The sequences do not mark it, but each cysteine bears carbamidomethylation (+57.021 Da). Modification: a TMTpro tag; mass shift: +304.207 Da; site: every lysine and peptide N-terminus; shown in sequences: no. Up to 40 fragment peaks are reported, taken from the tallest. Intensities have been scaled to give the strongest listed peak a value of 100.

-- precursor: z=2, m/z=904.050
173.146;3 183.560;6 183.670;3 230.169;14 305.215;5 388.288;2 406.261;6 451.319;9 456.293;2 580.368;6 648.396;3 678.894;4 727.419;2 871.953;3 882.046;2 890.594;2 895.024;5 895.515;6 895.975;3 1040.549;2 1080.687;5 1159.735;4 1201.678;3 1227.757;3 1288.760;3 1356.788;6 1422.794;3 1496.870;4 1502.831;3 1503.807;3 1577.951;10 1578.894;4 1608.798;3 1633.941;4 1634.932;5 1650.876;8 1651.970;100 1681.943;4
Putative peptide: TIEKFEK 99%
PTMs: only the fixed ones; Elemental formula: C65[13C]21H142N12[15N]6O22; Monoisotopic mass: 1806.1073 Da; Matched intensity: 21%; Bond coverage: 6 of 6
Assignments:
y1 451.319
y2 580.368
b6 1356.788
b1 406.261
whole tag 305.215
b4 1080.687
y4 1159.735
b6++ 678.894
y5 1288.760
b5 1227.757
b3 648.396
y3 727.419

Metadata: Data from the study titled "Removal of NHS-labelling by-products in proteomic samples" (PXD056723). The study covers Homo sapiens and Bos taurus. Recorded for this sample: strain: Expi293; material: cell line tryptic peptides; treatment: Tris quench. Protein digestion was performed with trypsin. Fragmentation: HCD; instrument: Orbitrap Ascend.